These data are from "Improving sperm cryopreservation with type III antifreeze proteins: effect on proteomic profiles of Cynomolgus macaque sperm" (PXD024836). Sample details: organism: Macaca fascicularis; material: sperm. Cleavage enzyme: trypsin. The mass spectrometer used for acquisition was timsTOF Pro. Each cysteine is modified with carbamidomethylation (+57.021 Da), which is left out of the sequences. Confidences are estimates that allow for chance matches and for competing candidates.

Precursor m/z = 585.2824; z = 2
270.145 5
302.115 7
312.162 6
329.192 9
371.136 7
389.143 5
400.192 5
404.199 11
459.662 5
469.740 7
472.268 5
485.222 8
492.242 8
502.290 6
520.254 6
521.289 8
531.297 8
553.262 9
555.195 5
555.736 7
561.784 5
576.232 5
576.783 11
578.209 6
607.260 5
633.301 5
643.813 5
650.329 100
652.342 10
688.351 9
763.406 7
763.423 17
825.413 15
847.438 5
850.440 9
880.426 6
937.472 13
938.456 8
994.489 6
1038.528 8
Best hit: MTSSLPHSPGR
Match probability: 99%
Modifications: none
Molecular formula: C48H80N16O16S
Precursor mass error: -13.4 ppm
Bond coverage: 7 of 10
Measured neutral mass: 1168.550 Da
Order not fixed by the main ion series: P6-S8, G10-R11
Peaks accounted for:
329.192	y3
650.329	y6
763.423	y7
850.440	y8
937.472	y9
1038.528	y10
938.456	b9
312.162	y3-NH3
633.301	y6-NH3
302.115	b3-H2O
389.143	b4-H2O
576.783	precursor-NH3++